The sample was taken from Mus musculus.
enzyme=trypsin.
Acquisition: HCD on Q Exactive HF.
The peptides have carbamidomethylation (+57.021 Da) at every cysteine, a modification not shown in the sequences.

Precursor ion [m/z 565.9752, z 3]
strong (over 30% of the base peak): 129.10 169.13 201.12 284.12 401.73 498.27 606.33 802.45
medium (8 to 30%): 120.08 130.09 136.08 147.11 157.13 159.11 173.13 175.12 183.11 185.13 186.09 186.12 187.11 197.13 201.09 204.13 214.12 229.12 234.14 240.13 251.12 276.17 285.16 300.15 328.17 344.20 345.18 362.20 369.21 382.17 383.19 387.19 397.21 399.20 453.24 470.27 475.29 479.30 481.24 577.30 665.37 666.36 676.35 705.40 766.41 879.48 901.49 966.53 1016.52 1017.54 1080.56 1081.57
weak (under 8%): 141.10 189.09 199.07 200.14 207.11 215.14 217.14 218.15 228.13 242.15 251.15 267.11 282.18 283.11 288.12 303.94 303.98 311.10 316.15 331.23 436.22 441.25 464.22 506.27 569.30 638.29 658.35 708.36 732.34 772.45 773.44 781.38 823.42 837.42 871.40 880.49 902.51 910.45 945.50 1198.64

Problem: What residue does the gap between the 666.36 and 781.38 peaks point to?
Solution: The peaks are 115.02 apart, matching aspartate (D) with residue mass 115.03.

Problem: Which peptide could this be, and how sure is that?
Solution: ANVNVPADIPVMLQSK
ID confidence: 99%

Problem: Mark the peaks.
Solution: {"129.10": "y1-H2O", "130.09": "y1-NH3", "147.11": "y1", "186.09": "b2", "234.14": "y2", "284.12": "int(PAD)", "285.16": "b3", "300.15": "int(ADI)", "328.17": "int(PVM)", "344.20": "y3-H2O", "345.18": "y3-NH3", "362.20": "y3", "382.17": "b4-NH3", "383.19": "int(VPAD)", "397.21": "int(PADI)", "399.20": "b4", "401.73": "y7++", "441.25": "int(IPVM)", "470.27": "a5", "475.29": "y4", "481.24": "b5-NH3", "498.27": "b5", "606.33": "y5", "666.36": "b7", "705.40": "y6", "781.38": "b8", "802.45": "y7", "1198.64": "y11"}
Likely interfering peptide: LSVEALNSLTGEFKGK, charge 3, m/z 564.98; its peaks: b2 201.12, y2 204.13, y4 479.30, y7 766.41, y9 966.53, y10 1080.56